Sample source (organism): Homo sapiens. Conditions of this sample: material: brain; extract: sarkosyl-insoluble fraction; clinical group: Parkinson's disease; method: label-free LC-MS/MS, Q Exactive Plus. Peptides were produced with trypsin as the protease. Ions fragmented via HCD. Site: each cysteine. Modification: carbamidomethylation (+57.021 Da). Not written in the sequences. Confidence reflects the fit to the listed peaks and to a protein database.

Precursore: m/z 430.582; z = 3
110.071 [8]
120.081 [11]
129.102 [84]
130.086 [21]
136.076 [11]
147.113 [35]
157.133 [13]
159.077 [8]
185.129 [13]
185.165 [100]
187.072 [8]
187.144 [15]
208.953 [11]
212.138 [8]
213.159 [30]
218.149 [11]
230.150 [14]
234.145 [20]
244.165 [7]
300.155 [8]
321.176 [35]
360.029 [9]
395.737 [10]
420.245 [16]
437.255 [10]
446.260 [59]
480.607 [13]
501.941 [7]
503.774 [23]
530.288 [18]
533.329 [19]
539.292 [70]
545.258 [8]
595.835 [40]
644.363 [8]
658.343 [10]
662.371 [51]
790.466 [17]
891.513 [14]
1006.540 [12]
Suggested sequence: VLADTKELVSSK (very strong, 99%)
PTMs: none | Calculated mass: 1288.7238 Da | Explained intensity: 86% | Cleavages seen: 11 of 11 | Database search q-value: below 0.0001 | From protein: Perilipin-3 (PLIN3, O60664) | Protein positions: 117-128 | Protein's organism: Homo sapiens | Neutral mass: 1288.724 Da | Residues whose order the peaks leave open: none
Peak labels:
129.10 y1-H2O
130.09 y1-NH3
147.11 y1
157.13 internal-LA-CO
159.08 internal-AD-CO
185.13 internal-LA
185.17 a2
187.07 internal-AD
212.14 internal-TK-H2O
213.16 b2
230.15 internal-TK
234.15 y2
300.16 internal-LAD
321.18 y3
395.74 y7++
420.25 y4
437.26 y8-H2O++
446.26 y8++
503.77 y9++
530.29 y10-H2O++
533.33 y5
539.29 y10++
595.84 y11++
644.36 y6-H2O
662.37 y6
790.47 y7
891.51 y8
1006.54 y9